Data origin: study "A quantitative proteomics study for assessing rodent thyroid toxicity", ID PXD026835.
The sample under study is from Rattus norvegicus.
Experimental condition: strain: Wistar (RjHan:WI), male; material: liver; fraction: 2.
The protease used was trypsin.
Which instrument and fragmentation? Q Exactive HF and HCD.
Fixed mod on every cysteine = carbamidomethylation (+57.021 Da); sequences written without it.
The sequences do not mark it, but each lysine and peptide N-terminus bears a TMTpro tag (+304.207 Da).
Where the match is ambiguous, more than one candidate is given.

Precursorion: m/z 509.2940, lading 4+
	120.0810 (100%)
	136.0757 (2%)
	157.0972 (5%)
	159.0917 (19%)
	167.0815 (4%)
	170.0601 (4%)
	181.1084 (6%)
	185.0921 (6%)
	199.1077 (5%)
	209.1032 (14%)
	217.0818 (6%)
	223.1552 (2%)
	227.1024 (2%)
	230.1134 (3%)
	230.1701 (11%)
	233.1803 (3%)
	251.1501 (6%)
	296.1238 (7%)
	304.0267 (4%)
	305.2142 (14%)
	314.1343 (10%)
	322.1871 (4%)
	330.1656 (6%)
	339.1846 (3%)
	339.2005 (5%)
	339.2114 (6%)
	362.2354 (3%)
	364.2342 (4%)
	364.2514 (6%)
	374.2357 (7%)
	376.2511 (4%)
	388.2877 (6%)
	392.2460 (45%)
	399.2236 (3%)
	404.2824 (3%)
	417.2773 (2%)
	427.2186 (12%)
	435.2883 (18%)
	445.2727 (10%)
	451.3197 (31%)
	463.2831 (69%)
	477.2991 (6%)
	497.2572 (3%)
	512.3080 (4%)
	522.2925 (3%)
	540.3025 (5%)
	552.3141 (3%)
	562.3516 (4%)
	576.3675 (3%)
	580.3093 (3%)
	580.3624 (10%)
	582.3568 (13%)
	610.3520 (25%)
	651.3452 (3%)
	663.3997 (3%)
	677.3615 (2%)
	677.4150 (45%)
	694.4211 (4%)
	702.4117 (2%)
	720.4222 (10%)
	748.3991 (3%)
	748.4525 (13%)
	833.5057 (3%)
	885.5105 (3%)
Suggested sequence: SAFPSELLHAPEK - 0.99
Chemical formula: C81[13C]14H150N18[15N]4O26 | Share of listed intensity explained: 79% | Cleavages seen: 8 of 12 | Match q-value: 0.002 | Protein match: Epoxide hydrolase 1 (Ephx1, P07687) | Precursor neutral mass: 2033.147 Da | Termini: one end was not made by the enzyme
What each peak is: {"120.0810": "immonium F", "463.2831": "b2", "677.4150": "y3", "392.2460": "b1", "451.3197": "y1", "610.3520": "b3", "435.2883": "a2", "305.2142": "cleaved tag", "209.1032": "internal HA", "582.3568": "a3", "748.4525": "y4", "427.2186": "internal PSEL", "314.1343": "internal PSE", "580.3624": "y2", "445.2727": "b2-H2O", "296.1238": "internal PSE-H2O", "251.1501": "internal LH", "339.2114": "y3++", "330.1656": "internal SEL", "181.1084": "internal HA-CO", "364.2514": "a1", "185.0921": "internal PS", "217.0818": "internal SE", "157.0972": "internal PS-CO", "199.1077": "internal PE-CO", "540.3025": "internal PSELL", "322.1871": "internal LHA", "364.2342": "internal LLH", "167.0815": "internal PS-H2O", "562.3516": "y2-H2O", "885.5105": "y5", "677.3615": "internal PSELLH", "227.1024": "internal PE", "223.1552": "internal LH-CO"}